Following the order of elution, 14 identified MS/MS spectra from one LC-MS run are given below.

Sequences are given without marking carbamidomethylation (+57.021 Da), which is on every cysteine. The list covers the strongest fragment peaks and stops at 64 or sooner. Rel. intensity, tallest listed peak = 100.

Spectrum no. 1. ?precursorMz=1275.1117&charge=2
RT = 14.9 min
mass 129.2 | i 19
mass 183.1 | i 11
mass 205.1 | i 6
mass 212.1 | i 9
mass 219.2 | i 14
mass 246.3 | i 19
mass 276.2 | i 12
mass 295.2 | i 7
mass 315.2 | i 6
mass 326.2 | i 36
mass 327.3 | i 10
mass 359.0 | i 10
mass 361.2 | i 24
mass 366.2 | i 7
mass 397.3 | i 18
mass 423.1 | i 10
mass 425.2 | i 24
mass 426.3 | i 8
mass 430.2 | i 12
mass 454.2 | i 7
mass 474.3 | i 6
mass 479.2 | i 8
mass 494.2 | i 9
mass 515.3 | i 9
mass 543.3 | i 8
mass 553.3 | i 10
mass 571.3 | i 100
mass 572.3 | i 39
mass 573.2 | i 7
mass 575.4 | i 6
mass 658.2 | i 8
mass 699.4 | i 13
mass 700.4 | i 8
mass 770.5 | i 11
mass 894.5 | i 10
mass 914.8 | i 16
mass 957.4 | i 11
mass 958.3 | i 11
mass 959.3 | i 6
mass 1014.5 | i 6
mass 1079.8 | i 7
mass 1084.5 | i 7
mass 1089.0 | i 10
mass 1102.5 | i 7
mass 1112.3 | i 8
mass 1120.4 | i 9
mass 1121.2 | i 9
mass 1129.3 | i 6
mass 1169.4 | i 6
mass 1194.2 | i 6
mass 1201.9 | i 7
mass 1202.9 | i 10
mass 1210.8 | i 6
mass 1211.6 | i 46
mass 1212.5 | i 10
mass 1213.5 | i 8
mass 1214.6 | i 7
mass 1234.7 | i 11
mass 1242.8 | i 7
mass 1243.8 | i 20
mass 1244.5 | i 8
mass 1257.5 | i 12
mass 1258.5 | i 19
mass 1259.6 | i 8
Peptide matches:
- M[Oxidation]AGM[Oxidation]AIDGKDKGEAENEAKPIDVK, 0.99
Peak labels:
y1-H2O 129.2
b2 219.2
y2 246.3
b3 276.2
y3 361.2
b4 423.1
y4 474.3
b5 494.2
y5-H2O 553.3
y5 571.3
y5 M+1 572.3
y6 699.4
y7 770.5
y17++ 914.8

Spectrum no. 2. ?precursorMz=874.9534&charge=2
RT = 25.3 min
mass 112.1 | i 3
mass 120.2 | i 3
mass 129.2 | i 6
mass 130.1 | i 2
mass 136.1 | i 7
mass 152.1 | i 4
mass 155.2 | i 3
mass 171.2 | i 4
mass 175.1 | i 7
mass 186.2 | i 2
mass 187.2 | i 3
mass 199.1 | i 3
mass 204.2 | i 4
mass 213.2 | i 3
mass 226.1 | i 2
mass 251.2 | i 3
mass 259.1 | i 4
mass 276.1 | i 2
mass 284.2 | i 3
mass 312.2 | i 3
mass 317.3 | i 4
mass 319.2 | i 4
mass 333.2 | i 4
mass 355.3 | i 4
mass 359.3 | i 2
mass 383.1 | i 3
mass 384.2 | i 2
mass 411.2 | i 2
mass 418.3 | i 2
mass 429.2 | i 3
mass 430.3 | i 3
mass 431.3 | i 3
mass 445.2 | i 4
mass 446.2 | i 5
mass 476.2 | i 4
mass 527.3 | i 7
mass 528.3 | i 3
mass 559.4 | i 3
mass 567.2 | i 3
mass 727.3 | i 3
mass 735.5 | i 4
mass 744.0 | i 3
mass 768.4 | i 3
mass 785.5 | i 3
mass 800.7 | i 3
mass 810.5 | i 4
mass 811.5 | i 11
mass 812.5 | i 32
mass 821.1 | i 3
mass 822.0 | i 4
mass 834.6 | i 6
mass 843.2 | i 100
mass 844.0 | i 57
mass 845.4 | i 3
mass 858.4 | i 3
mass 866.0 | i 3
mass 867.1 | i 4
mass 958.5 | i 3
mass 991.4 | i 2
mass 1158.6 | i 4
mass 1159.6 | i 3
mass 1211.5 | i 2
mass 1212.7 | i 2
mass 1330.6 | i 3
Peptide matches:
- VVRGDAELAQSISM[Oxidation]TR, 0.90
Peak labels:
a2 171.2
y1 175.1
b2 199.1
y2-NH3 259.1
y2 276.1
b3 355.3
b5 527.3
b5 M+1 528.3
b7 727.3
a8 812.5

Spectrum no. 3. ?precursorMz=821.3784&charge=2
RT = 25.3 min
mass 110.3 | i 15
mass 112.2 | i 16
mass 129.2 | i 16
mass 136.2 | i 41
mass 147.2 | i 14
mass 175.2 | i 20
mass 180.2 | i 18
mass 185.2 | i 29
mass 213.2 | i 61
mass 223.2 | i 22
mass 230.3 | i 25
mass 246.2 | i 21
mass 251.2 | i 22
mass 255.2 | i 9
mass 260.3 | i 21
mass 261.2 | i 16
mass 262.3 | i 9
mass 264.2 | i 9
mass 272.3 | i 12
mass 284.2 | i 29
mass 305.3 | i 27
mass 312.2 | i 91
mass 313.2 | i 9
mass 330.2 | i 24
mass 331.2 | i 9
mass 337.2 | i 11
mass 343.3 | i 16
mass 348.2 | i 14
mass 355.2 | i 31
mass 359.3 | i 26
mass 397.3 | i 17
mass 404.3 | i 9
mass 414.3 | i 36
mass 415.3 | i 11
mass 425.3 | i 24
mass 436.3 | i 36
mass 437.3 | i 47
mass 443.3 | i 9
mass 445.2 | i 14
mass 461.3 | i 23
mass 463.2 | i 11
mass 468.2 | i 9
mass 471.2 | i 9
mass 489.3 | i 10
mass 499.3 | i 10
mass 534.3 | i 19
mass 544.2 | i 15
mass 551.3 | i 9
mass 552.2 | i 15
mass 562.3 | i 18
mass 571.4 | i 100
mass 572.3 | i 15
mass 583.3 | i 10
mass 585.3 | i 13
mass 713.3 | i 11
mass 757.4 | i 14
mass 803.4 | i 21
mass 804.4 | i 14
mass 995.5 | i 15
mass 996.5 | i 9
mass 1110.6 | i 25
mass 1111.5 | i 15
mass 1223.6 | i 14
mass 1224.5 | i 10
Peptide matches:
- GCHLDAQM[Oxidation]IADAAPR, 0.90
Peak labels:
Imm-H 110.3
y1 175.2
y2-NH3 255.2
y2 272.3
b3-H2O 337.2
y3 343.3
b3 355.2
y4-NH3 397.3
y4 414.3
y4 M+1 415.3
b4 468.2
b5 583.3
y7 or y13++ 713.3

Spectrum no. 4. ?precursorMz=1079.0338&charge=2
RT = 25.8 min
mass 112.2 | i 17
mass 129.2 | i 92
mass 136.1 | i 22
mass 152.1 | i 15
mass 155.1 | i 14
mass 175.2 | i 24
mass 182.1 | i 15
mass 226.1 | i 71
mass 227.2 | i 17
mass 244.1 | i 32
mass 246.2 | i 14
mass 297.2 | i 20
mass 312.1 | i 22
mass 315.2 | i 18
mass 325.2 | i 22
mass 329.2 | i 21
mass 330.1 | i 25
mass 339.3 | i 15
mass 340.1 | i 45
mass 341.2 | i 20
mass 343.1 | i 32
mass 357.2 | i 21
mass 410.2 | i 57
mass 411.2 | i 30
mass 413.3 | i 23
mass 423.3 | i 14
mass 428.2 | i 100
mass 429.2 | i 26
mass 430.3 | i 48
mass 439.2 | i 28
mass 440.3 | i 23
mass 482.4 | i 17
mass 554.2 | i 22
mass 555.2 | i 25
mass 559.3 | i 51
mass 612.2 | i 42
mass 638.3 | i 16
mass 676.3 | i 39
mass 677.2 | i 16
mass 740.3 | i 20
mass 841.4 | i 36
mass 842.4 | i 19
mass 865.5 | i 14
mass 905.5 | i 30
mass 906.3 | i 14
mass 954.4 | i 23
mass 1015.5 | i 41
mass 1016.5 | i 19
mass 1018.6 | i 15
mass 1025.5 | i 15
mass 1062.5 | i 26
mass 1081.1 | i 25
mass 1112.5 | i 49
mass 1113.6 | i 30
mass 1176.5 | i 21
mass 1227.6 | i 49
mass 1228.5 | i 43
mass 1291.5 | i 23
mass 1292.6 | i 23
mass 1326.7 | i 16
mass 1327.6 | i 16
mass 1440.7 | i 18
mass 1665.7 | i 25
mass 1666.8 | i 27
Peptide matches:
- IDKAPQNVDSALTQGPEM[Oxidation]AR, 0.99
Peak labels:
y1 175.2
y2 246.2
a3 329.2
b3-H2O 339.3
b3-NH3 340.1
b3 357.2
b4-H2O 410.2
b4 428.2
b4 M+1 429.2
y6 676.3
y6 M+1 677.2
y16++ 865.5
y8 905.5
y8 M+1 906.3
y9 1018.6
y11 1176.5
y12 1291.5
y12 M+1 1292.6

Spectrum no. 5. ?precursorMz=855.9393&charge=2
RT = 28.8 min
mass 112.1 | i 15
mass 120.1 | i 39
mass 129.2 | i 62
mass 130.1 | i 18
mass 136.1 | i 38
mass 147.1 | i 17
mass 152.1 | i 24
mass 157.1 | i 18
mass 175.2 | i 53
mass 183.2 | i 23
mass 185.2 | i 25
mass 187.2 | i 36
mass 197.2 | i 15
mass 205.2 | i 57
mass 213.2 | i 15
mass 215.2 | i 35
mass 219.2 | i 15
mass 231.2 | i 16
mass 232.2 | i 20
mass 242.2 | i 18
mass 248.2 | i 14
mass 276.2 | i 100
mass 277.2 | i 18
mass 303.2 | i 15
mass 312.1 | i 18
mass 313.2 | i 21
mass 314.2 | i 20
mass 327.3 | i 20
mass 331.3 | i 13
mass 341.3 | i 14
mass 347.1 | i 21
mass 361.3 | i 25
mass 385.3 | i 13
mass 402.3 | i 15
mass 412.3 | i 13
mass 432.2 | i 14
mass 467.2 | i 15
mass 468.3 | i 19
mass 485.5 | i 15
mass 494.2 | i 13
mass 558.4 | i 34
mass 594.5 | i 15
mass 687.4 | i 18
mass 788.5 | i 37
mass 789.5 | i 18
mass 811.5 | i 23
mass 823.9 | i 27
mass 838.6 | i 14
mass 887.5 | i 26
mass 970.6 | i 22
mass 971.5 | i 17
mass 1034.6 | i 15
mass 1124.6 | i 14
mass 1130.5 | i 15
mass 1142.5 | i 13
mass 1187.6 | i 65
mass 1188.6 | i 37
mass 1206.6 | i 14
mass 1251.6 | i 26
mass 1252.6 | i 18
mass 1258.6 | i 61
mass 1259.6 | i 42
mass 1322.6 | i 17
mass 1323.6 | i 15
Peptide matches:
- FGAIAGCM[Oxidation]VTEGVVKR, 0.99
Peak labels:
y1-H2O 157.1
y1 175.2
b2-H2O 187.2
b2 205.2
a3 248.2
b3 276.2
y2 303.2
a4 361.3
y3-NH3 385.3
y3 402.3
a5 432.2
y5 558.4
y6 687.4
y7 788.5
y7 M+1 789.5
y8 887.5
y9 1034.6
y11 1251.6
y11 M+1 1252.6
y12 1322.6
y12 M+1 1323.6

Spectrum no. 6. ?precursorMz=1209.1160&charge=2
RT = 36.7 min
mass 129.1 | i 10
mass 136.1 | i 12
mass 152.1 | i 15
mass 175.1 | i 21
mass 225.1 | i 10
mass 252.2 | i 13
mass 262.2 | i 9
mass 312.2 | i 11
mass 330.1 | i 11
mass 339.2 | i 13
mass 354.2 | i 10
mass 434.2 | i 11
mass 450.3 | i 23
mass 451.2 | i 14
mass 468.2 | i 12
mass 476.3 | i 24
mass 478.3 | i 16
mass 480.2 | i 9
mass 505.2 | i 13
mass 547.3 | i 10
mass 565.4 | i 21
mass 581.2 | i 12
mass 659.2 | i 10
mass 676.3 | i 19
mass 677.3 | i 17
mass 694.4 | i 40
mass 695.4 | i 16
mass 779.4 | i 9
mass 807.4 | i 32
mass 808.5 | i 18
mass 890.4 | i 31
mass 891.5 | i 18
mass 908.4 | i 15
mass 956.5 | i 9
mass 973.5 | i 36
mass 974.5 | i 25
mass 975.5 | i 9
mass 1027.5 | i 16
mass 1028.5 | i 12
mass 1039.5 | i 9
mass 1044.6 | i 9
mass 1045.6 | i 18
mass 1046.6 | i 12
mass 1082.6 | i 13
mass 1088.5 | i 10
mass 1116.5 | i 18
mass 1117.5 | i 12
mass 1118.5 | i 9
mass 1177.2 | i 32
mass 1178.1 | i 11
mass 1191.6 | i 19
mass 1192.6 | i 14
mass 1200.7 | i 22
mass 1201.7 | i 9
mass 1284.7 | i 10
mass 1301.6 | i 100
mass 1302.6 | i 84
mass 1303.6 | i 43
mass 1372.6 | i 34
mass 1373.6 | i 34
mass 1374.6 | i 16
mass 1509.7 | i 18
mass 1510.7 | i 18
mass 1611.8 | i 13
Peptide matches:
- LLNHSELTHAPCAPGTLETLSR, 0.99
Peak labels:
y1 175.1
y2 262.2
a4 450.3
y4 476.3
b4 478.3
b5-H2O 547.3
b5 565.4
b6-H2O 676.3
b6 694.4
b6 M+1 695.4
a7 779.4
b7 807.4
b7 M+1 808.5
b8-H2O 890.4
b8 908.4
y9-NH3 956.5
y9 973.5
y9 M+1 974.5
b9-H2O or y10-NH3 1027.5
y10 1044.6
b9 1045.6
b9 M+1 1046.6
a10 1088.5
b10 1116.5
b10 M+1 1117.5
y12 1301.6
y12 M+1 1302.6
y13 1372.6
y14 1509.7
y14 M+1 1510.7

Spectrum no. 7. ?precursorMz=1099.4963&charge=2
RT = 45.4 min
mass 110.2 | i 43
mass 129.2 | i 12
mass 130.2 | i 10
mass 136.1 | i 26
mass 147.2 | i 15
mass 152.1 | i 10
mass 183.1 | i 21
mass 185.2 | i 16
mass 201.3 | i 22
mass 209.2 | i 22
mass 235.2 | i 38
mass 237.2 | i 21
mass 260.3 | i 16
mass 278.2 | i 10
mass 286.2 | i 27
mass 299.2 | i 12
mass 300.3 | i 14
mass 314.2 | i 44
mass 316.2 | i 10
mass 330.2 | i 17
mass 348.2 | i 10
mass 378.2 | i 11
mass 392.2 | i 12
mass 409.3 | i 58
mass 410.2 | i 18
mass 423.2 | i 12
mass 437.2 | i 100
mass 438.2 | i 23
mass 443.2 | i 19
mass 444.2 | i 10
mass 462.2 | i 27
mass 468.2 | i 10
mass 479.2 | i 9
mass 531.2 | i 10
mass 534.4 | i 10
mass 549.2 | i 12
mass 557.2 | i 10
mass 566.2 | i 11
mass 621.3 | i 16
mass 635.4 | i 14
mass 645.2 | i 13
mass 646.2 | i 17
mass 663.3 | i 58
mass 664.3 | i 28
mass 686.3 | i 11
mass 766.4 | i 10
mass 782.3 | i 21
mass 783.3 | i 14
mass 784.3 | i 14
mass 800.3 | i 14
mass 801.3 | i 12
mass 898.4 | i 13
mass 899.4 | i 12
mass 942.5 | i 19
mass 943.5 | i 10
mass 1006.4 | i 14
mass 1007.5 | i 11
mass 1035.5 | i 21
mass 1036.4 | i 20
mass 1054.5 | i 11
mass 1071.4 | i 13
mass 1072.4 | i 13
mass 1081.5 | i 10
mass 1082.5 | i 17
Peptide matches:
- [Acetyl]-SAIENFDAHTPM[Oxidation]M[Oxidation]QQYLK, 0.95
Peak labels:
Imm-H 110.2
y1-H2O 129.2
Imm-Y 136.1
y1 147.2
b2-H2O 183.1
b2 201.3
y2 260.3
a3 286.2
b3 314.2
y3 423.2
b4 443.2
y4-NH3 534.4
b5 557.2
b6-H2O 686.3

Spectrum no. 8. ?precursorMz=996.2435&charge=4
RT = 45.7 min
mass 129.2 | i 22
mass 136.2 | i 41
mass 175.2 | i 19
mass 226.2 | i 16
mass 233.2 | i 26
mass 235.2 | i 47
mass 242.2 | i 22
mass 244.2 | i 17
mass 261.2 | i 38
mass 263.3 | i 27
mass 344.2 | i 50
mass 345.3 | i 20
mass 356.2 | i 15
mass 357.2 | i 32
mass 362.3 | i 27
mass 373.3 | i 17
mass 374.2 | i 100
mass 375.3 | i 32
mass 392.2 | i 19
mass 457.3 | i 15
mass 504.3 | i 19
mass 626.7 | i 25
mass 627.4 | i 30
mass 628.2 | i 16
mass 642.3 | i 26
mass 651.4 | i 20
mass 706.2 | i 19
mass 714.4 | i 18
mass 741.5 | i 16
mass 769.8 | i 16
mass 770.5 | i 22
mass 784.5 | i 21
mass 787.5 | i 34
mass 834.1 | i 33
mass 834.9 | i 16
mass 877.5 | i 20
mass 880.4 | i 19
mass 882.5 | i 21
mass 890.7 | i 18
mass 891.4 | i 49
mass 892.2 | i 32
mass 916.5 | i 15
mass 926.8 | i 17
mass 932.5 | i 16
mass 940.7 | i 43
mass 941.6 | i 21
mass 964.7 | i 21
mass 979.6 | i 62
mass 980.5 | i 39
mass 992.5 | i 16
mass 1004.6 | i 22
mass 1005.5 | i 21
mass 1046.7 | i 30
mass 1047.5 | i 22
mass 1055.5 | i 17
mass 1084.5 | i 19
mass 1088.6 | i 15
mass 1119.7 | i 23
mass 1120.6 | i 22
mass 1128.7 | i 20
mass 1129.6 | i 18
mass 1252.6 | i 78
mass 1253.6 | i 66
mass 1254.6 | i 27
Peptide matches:
- YVEVHRPLSAEEQQNVQTM[Oxidation]PYTLPAGFTQFKDNK, 0.99
Peak labels:
Imm-Y 136.2
a2 235.2
y2-NH3 244.2
y2 261.2
b2 263.3
b3-H2O 374.2
b3-H2O M+1 375.3
b3 392.2
y4 504.3
y5 651.4
b12++ 706.2
b6 784.5
b14++ 834.1
y7 880.4
b15++ 891.4
b16++ 940.7
b17++ 1004.6
b18++ 1055.5
y9 1084.5
b19-H2O++ 1119.7
b19++ 1128.7
y11 1252.6
y11 M+1 1253.6

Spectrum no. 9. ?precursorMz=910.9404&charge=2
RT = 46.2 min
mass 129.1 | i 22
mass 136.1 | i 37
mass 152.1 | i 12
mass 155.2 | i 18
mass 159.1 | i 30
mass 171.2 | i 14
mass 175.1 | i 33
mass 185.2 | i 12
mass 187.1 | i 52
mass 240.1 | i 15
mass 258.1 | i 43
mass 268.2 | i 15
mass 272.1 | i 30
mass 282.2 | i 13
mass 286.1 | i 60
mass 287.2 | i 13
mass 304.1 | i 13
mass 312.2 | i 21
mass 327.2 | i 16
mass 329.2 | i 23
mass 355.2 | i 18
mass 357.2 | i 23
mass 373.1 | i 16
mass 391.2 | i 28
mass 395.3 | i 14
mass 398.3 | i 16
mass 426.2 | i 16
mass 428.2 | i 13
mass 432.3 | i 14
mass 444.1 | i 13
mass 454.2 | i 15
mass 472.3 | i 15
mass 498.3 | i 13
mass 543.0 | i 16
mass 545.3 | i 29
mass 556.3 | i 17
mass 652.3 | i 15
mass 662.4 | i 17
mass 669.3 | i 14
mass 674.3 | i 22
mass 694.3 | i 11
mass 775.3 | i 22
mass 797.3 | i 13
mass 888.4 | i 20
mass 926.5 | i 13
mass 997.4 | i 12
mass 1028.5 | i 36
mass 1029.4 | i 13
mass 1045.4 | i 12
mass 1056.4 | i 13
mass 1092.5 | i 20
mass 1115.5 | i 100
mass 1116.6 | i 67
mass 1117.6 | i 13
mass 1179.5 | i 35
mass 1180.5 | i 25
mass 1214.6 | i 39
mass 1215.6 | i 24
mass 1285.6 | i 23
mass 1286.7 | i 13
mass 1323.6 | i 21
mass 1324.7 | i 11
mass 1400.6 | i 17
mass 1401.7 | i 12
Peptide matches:
- GEVADAVSGM[Oxidation]LTELQER, 0.99
Peak labels:
a2 159.1
y1 175.1
b2 187.1
a3 258.1
b3-H2O 268.2
b3 286.1
y2 304.1
a4 329.2
b4 357.2
y3 432.3
a5 444.1
b5-H2O 454.2
b5 472.3
b6 543.0
y4 545.3
y5 674.3
y6 775.3
y7 888.4
b11-H2O 1028.5
b11-H2O M+1 1029.4
y9 1092.5
y10 1179.5
y10 M+1 1180.5

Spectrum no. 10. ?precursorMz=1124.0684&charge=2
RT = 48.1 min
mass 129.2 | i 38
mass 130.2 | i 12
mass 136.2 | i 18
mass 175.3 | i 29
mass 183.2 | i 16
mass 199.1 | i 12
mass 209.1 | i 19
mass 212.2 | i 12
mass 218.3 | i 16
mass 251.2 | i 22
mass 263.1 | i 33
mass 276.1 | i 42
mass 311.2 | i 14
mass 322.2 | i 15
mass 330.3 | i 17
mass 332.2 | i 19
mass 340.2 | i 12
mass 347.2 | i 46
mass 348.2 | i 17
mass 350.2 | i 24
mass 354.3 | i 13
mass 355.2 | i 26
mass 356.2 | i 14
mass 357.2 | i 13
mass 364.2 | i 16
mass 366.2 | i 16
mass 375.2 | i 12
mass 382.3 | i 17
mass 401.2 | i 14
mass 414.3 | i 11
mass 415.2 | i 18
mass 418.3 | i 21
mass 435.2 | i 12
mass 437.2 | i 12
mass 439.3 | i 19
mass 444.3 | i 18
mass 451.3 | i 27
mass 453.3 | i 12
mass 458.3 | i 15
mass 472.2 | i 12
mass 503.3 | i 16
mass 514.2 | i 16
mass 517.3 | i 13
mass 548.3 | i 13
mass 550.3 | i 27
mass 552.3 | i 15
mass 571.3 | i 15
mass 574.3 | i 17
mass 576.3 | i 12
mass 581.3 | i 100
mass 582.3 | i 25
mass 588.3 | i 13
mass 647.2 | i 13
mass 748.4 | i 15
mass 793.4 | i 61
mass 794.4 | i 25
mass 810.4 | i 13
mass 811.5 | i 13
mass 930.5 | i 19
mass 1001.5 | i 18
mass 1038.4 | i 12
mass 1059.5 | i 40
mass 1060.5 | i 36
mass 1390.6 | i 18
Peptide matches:
- AGM[Oxidation]AVGLAGLFIEAHPDPEHAK, 0.99
Peak labels:
b2 or y1-H2O 129.2
y2 218.3
b3 276.1
b4 347.2
y3 355.2
a5 418.3
b6 503.3
y5 581.3
y5 M+1 582.3
a7 588.3
y7 793.4
y7 M+1 794.4
y8 930.5
y9 1001.5
y12 1390.6

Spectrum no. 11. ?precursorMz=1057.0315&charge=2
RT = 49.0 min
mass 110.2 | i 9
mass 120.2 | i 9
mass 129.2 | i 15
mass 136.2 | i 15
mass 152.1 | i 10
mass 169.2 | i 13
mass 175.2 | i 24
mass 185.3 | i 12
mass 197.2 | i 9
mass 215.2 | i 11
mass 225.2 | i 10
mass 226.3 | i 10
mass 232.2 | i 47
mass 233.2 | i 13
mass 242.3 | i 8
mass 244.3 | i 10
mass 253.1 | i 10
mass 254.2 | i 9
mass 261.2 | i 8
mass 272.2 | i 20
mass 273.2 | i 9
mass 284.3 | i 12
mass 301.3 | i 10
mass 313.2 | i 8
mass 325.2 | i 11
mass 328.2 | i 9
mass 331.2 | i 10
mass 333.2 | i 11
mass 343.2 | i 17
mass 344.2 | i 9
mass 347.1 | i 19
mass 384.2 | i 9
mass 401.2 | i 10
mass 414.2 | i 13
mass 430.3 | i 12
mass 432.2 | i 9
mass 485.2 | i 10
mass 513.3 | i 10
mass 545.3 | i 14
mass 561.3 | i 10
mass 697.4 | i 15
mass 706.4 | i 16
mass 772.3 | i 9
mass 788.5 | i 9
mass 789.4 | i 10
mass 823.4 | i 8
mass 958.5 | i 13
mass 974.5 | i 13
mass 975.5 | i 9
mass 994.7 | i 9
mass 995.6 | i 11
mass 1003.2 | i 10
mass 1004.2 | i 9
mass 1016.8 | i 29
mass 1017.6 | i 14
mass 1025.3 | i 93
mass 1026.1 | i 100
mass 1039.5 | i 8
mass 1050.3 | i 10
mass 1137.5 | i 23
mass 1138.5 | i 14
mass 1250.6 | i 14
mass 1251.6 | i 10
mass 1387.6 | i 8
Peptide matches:
- AGITFATHLYNAM[Oxidation]PYITGR, 0.90
Peak labels:
Imm-H 110.2
Imm-F 120.2
b2 129.2
Imm-Y 136.2
y1 175.2
y2 232.2
b3 242.3
b4-H2O 325.2
y3 333.2
b4 343.2
b6 561.3
y6 706.4

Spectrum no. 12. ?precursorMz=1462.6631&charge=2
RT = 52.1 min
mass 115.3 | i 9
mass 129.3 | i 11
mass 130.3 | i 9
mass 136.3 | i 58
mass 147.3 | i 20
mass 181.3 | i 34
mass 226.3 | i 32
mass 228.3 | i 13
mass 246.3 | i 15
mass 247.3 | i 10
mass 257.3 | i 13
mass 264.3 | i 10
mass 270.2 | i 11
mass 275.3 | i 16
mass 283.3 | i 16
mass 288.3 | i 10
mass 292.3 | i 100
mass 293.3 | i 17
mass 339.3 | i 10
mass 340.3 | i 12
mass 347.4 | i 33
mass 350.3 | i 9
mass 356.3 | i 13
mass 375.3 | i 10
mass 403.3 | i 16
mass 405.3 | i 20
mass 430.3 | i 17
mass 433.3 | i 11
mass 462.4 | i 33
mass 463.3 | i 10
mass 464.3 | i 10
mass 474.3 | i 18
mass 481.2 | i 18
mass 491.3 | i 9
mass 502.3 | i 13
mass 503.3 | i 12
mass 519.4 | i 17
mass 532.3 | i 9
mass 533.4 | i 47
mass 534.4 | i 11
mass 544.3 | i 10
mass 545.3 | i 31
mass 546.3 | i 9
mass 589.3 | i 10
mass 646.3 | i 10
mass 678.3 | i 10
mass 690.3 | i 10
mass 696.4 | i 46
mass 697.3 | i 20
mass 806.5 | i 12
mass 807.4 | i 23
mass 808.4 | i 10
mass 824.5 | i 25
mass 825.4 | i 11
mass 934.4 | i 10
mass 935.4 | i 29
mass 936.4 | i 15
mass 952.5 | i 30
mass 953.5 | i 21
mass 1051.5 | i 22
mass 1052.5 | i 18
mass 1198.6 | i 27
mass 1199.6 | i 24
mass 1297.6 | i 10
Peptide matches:
- YQLNPQGM[Oxidation]DTSNM[Oxidation]DVFVQQYADTVK, 0.99
Peak labels:
y1-H2O 129.3
y1 147.3
y2-H2O 228.3
y2 246.3
a2 264.3
b2 292.3
y3 347.4
b3 405.3
y4 462.4
y4 M+1 463.3
a4 491.3
b4-NH3 502.3
b4 519.4
y5 533.4
y5 M+1 534.4
y6 696.4
y6 M+1 697.3
y7-H2O 806.5
y7 824.5
y7 M+1 825.4
y8 952.5
y8 M+1 953.5
y9 1051.5
y9 M+1 1052.5
y10 1198.6
y10 M+1 1199.6
y11 1297.6

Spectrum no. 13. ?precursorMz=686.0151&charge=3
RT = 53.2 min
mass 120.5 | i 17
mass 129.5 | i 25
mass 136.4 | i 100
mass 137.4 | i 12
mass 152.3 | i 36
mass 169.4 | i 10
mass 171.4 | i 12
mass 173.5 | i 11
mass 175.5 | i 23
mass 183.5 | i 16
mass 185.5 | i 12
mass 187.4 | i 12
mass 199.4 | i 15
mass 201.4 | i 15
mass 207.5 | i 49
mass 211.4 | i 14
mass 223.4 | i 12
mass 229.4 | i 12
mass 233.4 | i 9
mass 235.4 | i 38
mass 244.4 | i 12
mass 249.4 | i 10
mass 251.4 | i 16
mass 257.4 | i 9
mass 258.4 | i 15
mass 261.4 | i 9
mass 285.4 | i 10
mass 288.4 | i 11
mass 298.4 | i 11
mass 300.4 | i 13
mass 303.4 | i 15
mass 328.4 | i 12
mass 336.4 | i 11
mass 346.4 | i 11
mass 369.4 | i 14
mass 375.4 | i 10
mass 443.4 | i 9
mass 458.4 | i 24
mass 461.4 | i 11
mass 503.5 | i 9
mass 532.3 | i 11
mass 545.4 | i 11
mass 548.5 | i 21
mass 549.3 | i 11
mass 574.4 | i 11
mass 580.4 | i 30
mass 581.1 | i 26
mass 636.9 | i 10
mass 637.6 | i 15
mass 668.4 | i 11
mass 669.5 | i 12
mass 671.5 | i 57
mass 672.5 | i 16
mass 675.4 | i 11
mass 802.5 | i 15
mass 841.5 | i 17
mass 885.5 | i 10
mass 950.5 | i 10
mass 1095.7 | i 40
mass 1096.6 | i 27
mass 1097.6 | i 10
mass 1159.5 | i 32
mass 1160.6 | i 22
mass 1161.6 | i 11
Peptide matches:
- YAADLSYLPLM[Oxidation]QELEKR, 0.90
Peak labels:
Imm-Y 136.4
y2++ 152.3
y1 175.5
a2 207.5
b2 235.4
y2-H2O 285.4
b3-H2O 288.4
y2 303.4
y4 545.4
y9++ 580.4
y6 802.5
y9 1159.5
y9 M+1 1160.6

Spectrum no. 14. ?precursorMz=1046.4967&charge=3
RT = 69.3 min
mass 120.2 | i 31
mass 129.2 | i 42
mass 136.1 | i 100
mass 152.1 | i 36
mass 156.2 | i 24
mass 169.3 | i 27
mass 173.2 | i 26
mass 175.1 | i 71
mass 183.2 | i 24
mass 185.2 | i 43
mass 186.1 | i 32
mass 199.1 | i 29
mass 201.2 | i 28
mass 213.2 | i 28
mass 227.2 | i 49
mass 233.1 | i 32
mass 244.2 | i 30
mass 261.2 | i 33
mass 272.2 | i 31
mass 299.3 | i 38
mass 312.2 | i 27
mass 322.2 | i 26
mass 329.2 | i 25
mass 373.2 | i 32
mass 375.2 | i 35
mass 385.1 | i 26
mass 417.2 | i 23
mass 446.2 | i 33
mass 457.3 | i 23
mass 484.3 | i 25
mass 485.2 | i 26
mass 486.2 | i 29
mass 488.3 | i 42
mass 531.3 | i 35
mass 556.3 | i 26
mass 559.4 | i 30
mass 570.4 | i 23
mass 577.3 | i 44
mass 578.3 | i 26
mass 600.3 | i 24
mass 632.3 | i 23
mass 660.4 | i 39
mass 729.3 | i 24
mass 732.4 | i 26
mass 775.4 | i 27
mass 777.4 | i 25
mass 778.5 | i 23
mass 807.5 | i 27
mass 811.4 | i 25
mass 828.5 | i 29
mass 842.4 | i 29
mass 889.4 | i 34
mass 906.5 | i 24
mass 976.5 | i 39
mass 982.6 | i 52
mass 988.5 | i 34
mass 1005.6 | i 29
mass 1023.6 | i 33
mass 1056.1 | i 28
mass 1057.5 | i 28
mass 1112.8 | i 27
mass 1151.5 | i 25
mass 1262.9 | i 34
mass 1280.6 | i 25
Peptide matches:
- ANIM[Oxidation]PGEPGFAADDSVGVLEYVNDEGVTVR, 0.90
Peak labels:
Imm-F 120.2
Imm-Y 136.1
y1 175.1
b3 299.3
y3 375.2
b4 446.2
y4-NH3 457.3
y5 531.3
b6 600.3
y6 660.4
b7 729.3
y7 775.4
y8 889.4
y9 988.5
y10 1151.5
y11 1280.6

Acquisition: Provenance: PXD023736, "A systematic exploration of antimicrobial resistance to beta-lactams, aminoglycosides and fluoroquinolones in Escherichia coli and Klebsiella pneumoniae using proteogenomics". Sample source (organism): Escherichia coli. Experimental condition: material: cell pellet; medium: Mueller-Hinton II broth; time: overnight culture. Proteins were digested with trypsin. The measurements used Orbitrap Fusion Lumos as the mass spectrometer and HCD for fragmentation. Fragment masses are of low resolution, good to about 0.5 m/z.